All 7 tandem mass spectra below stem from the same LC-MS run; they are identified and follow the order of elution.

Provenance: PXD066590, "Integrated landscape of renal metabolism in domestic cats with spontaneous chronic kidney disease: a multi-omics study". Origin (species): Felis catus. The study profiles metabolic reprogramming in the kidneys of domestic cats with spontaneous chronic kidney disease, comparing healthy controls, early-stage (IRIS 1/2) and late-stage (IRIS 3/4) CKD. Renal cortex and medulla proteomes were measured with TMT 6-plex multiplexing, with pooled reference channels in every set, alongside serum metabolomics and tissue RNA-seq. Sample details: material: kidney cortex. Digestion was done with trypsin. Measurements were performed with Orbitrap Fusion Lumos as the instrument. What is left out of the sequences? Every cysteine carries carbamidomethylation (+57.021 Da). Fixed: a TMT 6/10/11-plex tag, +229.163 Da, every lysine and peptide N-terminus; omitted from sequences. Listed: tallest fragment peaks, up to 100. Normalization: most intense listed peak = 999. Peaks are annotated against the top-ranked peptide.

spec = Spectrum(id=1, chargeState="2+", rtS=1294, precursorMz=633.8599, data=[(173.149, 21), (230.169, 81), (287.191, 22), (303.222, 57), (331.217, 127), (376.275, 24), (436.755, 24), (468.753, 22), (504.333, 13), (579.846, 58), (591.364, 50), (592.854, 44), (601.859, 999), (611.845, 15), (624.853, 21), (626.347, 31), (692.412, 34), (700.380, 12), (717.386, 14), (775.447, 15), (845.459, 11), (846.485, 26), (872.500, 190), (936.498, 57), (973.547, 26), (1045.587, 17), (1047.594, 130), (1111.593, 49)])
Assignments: 376.275 y1 +K; 504.333 y2 +Q; 591.364 y3 +S; 692.412 y4 +T; 936.498 y6 +PM(ox); 468.753 y6²⁺; 331.217 b1 +T; 775.447 y5-CH4SO; 872.500 y6-CH4SO; 436.755 y6-CH4SO²⁺; 303.222 a1; 601.859 precursor-CH4SO²⁺; 624.853 precursor-H2O²⁺; 230.169 whole tag
Match: TPM(ox)TSQK (firm, 99%)
Share of listed intensity explained: 78%; Organism: Felis catus; Residues whose order the peaks leave open: P2-M3

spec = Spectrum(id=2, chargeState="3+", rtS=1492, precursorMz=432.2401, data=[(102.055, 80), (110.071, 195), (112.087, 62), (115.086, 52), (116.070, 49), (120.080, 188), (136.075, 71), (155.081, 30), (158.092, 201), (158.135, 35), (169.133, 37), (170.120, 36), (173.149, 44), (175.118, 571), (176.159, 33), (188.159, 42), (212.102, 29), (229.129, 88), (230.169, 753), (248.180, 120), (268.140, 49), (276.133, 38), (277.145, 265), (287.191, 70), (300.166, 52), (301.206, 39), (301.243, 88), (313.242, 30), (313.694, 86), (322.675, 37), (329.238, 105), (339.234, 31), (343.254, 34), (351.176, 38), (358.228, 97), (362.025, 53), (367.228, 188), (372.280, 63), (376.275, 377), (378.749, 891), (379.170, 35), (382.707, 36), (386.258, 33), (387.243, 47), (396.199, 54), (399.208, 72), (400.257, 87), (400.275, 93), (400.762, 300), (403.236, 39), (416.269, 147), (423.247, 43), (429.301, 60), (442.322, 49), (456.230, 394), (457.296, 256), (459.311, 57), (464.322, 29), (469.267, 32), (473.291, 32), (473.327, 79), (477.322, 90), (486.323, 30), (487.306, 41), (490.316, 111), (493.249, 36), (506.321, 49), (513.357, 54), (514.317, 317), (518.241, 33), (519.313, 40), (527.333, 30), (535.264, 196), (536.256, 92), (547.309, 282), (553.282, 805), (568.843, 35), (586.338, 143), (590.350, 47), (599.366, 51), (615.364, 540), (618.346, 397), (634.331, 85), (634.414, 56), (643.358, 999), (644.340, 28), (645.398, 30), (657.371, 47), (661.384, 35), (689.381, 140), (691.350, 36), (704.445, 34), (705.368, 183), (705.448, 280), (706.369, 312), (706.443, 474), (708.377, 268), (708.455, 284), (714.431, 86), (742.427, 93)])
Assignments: 175.118 y1 +R; 399.208 y3 +SH; 456.230 y4 +G; 553.282 y5 +P; 277.145 y5²⁺; 287.191 b1 +G; 400.275 b2 +L; 457.296 b3 +G; 514.317 b4 +G; 643.358 b5 +E; 742.427 b6 +V; 158.092 y1-NH3; 536.256 y5-NH3; 268.140 y5-H2O²⁺; 372.280 a2; 429.301 a3; 486.323 a4; 615.364 a5; 714.431 a6; 379.170 internal-PGSH; 102.055 immonium E; 110.071 immonium H; 112.087 immonium R-NH3; 230.169 whole tag
Match: GLGGEVPGSHR (firm, 99%)
Share of listed intensity explained: 43%; Organism: Felis catus; Residues whose order the peaks leave open: S9-H10

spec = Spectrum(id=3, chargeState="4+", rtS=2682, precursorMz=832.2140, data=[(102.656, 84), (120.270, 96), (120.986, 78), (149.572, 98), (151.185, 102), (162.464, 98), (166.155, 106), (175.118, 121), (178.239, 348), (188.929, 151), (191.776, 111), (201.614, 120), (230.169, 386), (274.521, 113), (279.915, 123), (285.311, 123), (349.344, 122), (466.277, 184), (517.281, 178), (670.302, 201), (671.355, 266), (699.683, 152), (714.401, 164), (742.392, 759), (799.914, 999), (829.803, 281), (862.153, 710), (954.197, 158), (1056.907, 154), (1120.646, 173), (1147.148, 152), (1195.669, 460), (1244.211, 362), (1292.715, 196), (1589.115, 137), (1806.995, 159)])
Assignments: 175.118 y1 +R; 466.277 y4 +PPP; 1147.148 y17²⁺; 1195.669 y18²⁺ +P; 1244.211 y19²⁺ +P; 829.803 y19³⁺; 1292.715 y20²⁺ +P; 862.153 y20³⁺; 517.281 b3 +SEA; 671.355 b5 +PG; 742.392 b6 +A; 954.197 b22³⁺; 714.401 a6; 230.169 whole tag
Match: SEAPGAPPPSEKPVGELGSQEKPPPR (good, 90%)
Share of listed intensity explained: 53%; Organism: Felis catus; Residues whose order the peaks leave open: S1-A3, P4-G5, S10-K22

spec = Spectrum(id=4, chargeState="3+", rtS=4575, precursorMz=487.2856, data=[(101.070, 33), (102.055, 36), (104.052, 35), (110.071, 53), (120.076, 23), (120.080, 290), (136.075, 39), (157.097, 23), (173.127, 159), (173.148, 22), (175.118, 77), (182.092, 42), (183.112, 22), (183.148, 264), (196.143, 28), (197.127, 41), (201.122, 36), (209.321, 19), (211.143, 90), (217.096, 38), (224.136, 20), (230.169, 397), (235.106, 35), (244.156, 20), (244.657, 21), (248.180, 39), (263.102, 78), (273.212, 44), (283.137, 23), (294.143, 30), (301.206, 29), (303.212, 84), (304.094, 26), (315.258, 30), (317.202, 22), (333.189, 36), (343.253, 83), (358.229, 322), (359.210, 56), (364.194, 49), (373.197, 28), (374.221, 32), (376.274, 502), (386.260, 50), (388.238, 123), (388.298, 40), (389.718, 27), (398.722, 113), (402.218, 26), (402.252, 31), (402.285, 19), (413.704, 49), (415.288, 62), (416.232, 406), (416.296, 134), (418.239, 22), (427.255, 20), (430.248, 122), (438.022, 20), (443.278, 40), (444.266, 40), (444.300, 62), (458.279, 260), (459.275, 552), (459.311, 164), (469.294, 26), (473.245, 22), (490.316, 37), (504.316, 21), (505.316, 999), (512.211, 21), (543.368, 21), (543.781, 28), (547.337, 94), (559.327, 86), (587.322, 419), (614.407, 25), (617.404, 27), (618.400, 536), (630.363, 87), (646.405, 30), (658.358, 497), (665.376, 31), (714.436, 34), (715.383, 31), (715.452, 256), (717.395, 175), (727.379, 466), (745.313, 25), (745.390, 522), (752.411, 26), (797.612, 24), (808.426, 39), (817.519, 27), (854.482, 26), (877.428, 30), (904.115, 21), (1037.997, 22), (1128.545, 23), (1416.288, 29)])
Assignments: 376.274 y1 +K; 505.316 y2 +E; 618.400 y3 +L; 715.452 y4 +P; 358.229 y4²⁺; 343.253 b1 +I; 458.279 b2 +D; 587.322 b3 +E; 658.358 b4 +A; 745.390 b5 +S; 244.156 y2-H2O²⁺; 727.379 b5-H2O; 315.258 a1; 559.327 a3; 630.363 a4; 717.395 a5; 183.148 internal-PL-CO; 211.143 internal-PL; 102.055 immonium E; 230.169 whole tag
Match: IDEASPLEK (firm, 99%)
Share of listed intensity explained: 57%; Organism: Felis catus; Residues whose order the peaks leave open: none

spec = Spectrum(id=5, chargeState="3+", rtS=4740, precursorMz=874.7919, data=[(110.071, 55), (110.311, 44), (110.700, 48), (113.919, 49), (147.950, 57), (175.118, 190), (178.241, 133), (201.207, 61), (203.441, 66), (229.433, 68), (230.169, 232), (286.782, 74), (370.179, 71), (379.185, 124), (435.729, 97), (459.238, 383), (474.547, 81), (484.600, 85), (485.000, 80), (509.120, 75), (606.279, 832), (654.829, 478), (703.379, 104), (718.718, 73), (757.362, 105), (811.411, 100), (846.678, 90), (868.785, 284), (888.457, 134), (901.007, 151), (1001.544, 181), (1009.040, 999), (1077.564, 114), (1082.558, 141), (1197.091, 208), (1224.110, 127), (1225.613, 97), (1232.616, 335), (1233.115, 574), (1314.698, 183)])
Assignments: 175.118 y1 +R; 606.279 y4 +HMY; 654.829 y8²⁺; 811.411 y11²⁺ +VVD; 1082.558 y16²⁺; 459.238 b3 +GGD; 888.457 b7; 1001.544 b8 +L; 1314.698 b11 +VVD; 901.007 b13²⁺ +KE; 1009.040 b15²⁺ +TD; 1077.564 b16²⁺ +H; 757.362 b6-H2O; 868.785 precursor-H2O³⁺; 703.379 internal-DKET; 110.071 immonium H; 230.169 whole tag
Match: GGDQTSLLVVDKETDHMYR (good, 90%)
Share of listed intensity explained: 63%; Organism: Felis catus; Residues whose order the peaks leave open: G1-D3, Q4-L7, V9-D11, K12-E13, T14-D15, M17-Y18

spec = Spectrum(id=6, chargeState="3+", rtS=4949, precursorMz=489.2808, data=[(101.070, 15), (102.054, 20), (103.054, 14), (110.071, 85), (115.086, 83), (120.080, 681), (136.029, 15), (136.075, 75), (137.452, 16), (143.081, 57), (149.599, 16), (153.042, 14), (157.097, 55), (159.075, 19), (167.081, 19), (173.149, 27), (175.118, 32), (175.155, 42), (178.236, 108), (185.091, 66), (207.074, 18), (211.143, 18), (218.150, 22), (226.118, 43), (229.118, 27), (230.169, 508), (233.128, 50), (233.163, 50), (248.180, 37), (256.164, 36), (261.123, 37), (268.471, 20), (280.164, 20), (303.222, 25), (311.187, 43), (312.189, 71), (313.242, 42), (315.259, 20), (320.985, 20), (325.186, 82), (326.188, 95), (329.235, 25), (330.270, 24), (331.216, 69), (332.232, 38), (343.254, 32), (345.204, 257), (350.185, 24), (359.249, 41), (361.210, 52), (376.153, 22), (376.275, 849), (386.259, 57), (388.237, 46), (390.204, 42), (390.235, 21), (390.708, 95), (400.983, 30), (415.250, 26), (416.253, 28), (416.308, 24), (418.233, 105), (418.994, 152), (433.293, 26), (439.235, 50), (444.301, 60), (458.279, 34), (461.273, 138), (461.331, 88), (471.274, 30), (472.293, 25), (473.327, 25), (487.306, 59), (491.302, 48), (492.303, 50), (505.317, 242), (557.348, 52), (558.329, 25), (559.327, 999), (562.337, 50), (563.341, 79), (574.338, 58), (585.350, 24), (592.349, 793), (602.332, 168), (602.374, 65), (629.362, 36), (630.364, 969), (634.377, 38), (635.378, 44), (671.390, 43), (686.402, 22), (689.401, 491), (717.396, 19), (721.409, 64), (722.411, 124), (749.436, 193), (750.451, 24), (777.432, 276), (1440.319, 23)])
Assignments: 376.275 y1 +K; 505.317 y2 +E; 592.349 y3 +S; 689.401 y4 +P; 345.204 y4²⁺; 331.216 b1 +T; 444.301 b2 +L; 559.327 b3 +D; 630.364 b4 +A; 777.432 b5 +F; 359.249 y1-NH3; 487.306 y2-H2O; 574.338 y3-H2O; 671.390 y4-H2O; 303.222 a1; 416.308 a2; 602.374 a4; 749.436 a5; 157.097 internal-PS-CO; 167.081 internal-PS-H2O; 185.091 internal-PS; 229.118 internal-LD; 102.054 immonium E; 120.080 immonium F; 230.169 whole tag
Match: TLDAFPSEK (firm, 99%)
Share of listed intensity explained: 67%; Organism: Felis catus; Residues whose order the peaks leave open: none

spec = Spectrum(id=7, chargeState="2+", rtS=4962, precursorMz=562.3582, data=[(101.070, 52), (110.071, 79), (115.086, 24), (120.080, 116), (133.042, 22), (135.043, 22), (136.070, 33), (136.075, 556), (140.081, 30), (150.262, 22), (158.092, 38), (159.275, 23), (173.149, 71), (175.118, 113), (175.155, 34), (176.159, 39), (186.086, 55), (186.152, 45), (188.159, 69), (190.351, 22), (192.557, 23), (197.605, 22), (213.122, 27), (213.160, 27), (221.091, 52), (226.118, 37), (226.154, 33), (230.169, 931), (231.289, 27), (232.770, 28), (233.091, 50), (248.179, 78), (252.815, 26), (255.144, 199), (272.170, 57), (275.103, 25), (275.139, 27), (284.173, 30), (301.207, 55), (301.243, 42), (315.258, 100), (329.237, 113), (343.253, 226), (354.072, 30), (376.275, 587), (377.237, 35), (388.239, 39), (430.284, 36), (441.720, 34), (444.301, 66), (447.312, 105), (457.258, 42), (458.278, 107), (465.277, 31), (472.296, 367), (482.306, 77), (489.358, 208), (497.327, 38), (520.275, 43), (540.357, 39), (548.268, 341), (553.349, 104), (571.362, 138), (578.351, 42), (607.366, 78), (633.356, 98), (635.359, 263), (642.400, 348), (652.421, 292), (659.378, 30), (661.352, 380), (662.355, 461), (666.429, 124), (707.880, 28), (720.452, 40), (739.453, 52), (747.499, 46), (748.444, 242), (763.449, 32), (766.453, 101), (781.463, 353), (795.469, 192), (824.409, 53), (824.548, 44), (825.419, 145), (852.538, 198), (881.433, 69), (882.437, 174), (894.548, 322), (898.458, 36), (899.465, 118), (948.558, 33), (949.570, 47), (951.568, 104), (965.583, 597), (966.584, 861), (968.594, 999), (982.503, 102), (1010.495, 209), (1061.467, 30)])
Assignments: 175.118 y1 +R; 272.170 y2 +P; 482.306 y4 +PL; 666.429 y6 +LA; 795.469 y7 +E; 329.237 b1 +V; 458.278 b2 +E; 571.362 b3 +L; 642.400 b4 +A; 739.453 b5 +P; 852.538 b6 +L; 158.092 y1-NH3; 255.144 y2-NH3; 465.277 y4-NH3; 301.243 a1; 430.284 a2; 230.169 whole tag
Match: VELAPLPR (good, 90%)
Share of listed intensity explained: 21%; Organism: Felis catus; Residues whose order the peaks leave open: none